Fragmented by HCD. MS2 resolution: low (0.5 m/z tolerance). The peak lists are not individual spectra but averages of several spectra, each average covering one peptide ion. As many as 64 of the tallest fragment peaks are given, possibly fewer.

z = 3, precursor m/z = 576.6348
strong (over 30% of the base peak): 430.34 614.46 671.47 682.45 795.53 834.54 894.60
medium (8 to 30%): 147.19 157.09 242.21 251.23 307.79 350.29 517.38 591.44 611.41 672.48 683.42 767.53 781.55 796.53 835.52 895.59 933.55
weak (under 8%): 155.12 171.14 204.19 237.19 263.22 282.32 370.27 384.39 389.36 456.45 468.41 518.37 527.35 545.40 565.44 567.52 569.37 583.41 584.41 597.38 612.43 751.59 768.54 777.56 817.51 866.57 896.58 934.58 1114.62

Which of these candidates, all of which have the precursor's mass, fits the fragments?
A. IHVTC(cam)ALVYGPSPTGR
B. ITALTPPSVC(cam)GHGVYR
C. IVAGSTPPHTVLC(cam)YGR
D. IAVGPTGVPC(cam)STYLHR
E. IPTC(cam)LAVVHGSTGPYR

The peptide is IHVTC(cam)ALVYGPSPTGR (A).

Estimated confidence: 0.99
Fragment assignments:
  430.34 y4
  517.38 y5
  614.46 y6
  307.79 y6^2
  671.47 y7
  834.54 y8
  933.55 y9
  251.23 b2
  350.29 b3
  611.41 b5
  682.45 b6
  795.53 b7
  894.60 b8
  1114.62 b10
  817.51 y8-NH3
  583.41 a5
  767.53 a7
  518.37 y5+i
  612.43 b5+i
  672.48 y7+i
  683.42 b6+i
  796.53 b7+i
  835.52 y8+i
  895.59 b8+i
  934.58 y9+i